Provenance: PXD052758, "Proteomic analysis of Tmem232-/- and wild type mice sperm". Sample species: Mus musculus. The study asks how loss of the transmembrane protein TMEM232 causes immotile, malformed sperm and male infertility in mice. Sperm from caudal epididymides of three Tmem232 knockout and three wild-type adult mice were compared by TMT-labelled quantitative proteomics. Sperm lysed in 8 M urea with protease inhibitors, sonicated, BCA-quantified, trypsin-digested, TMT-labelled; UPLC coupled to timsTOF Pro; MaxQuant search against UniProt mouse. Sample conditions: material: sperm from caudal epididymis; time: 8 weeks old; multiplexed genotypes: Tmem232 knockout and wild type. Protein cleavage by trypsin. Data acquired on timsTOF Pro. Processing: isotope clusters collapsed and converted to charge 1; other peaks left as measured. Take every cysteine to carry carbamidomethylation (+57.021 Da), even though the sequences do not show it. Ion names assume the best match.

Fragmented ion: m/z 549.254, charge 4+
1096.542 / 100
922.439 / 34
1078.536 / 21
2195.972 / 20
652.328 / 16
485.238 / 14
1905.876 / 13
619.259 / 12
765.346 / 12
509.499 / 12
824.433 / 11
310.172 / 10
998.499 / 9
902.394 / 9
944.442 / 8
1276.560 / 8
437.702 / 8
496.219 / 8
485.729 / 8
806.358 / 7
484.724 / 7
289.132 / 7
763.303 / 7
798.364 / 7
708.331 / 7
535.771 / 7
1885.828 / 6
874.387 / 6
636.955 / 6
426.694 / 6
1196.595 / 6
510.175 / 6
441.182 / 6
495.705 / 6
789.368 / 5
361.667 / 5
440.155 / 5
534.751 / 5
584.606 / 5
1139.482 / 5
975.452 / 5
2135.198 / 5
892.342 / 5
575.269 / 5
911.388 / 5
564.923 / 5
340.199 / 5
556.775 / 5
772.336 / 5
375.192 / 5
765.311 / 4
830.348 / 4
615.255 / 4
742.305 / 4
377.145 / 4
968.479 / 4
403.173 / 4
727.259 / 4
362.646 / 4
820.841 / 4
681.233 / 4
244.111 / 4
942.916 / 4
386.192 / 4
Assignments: 289.132 (b2+), 310.172 (y2+), 386.192 (y6-H2O++), 619.259 (b5+), 652.328 (y5+), 942.916 (b16++), 944.442 (y16-H2O++), 1905.876 (y16+)
Top hit: CKGCLKDIEEGDHNVEYK - low
Measured neutral mass: 2192.987 Da